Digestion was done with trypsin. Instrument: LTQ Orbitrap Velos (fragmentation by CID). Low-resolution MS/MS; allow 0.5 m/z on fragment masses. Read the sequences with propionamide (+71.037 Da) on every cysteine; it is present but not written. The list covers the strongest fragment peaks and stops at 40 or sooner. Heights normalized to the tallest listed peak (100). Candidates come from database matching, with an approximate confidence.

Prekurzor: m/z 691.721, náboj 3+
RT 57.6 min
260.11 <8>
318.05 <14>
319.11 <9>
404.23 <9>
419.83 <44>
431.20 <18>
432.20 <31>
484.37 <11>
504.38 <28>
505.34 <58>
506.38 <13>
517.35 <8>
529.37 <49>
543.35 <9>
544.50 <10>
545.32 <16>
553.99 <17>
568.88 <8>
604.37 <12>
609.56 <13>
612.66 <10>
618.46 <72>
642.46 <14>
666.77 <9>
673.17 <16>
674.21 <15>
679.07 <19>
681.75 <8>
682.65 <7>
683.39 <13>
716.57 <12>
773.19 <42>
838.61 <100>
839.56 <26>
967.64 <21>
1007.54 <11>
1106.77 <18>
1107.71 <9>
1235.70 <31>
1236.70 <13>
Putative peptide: WIVAHGETLVEPVLPGTVR 90%
Modified residues: none; Elemental formula: C96H153N25O26; Share of listed intensity explained: 67%; Order not fixed by the main ion series: W1-L9, G16-R19
Fragment matches:
- 419.83: y8^2+
- 432.20: y4
- 484.37: y9^2+
- 504.38: b9^2+
- 529.37: y5
- 553.99: b10^2+
- 609.56: b11-18^2+
- 618.46: b11^2+
- 642.46: y6
- 666.77: b12^2+
- 716.57: b13^2+
- 773.19: b14^2+
- 838.61: y8
- 839.56: y8 iso1
- 967.64: y9
- 1007.54: b9
- 1106.77: b10
- 1107.71: b10 iso1
- 1235.70: b11
- 1236.70: b11 iso1